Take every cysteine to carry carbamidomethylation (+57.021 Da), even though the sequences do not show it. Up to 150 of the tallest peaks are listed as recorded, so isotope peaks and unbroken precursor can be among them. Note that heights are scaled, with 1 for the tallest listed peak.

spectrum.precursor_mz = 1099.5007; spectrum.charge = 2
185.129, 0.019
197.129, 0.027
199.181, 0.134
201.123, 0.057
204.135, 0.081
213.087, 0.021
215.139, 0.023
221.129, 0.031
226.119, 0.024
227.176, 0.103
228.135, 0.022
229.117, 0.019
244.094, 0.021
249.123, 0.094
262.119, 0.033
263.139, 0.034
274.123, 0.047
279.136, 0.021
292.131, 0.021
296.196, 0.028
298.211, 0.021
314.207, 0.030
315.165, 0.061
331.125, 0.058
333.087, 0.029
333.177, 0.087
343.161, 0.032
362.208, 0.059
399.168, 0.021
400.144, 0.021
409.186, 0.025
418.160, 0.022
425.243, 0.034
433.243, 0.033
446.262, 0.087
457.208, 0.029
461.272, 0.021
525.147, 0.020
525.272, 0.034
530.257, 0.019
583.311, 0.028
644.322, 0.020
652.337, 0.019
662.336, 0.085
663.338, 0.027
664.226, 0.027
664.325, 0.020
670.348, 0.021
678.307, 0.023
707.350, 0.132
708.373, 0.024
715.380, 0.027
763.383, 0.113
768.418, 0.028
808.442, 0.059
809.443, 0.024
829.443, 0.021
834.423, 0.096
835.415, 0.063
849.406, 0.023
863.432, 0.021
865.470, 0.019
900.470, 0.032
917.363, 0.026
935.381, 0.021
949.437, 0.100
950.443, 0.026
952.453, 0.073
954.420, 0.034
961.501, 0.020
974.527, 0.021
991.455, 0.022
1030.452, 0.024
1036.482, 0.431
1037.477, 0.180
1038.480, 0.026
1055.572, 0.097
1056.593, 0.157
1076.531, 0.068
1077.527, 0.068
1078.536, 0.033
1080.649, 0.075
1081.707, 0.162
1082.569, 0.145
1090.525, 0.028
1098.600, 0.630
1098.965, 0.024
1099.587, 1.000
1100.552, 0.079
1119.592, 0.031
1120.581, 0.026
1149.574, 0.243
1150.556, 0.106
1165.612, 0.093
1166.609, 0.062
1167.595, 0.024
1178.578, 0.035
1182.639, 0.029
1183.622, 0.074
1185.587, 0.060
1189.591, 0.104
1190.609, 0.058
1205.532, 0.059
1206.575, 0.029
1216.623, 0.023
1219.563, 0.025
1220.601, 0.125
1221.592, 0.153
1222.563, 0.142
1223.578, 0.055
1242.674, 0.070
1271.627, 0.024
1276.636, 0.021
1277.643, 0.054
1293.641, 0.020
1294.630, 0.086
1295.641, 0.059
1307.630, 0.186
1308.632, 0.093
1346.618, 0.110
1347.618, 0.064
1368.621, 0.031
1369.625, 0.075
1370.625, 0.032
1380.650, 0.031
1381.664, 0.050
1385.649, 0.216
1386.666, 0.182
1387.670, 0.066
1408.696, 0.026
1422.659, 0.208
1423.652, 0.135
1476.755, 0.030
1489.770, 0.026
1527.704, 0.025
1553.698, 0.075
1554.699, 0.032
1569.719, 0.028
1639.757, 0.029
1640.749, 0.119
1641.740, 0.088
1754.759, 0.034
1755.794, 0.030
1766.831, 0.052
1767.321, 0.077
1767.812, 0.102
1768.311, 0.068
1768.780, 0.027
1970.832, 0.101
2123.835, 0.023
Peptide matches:
* IISENSMDSAISDATSELEGK as its M+1 isotope [medium]
* IISEN[+0.9840]SMDSAISDATSELEGK [very low]
A deamidated peptide is hard to tell from a heavier isotope of the unmodified one.
Protein match: Histone-lysine N-methyltransferase SETD2 (SETD2, Q9BYW2)
Protein positions: 1883-1903
Interpreted peaks, assuming the first: y2 (204.135); y3 (333.177); y4 (446.262); y6 (662.336); y7 (763.383); y8 (834.423); y9 (949.437); y10 (1036.482); y11 (1149.574); y12 (1220.601); y13 (1307.630); y14 (1422.659); y15 (1553.698); y16 (1640.749); y17 (1754.759); y19 (1970.832); b2 (227.176); b3 (314.207); b6 (644.322); y3-H2O (315.165); b3-H2O (296.196); b4-H2O (425.243); b10-H2O (1030.452); a2 (199.181); internal SEN (331.125); internal SENS (418.160); y6+i (663.338); y9+i (950.443); y10+i (1037.477); y10+2i (1038.480); y13+i (1308.632); y14+i (1423.652); y15+i (1554.699); y16+i (1641.740)

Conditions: The sample originates from Homo sapiens. The sample: run type: fraction series; material: cell lysate tryptic digest; method: 2D SCX-RP UHPLC-MS/MS, short gradients; fraction: SCX flow-through. Protease for the digest: trypsin. Fragmentation used: HCD.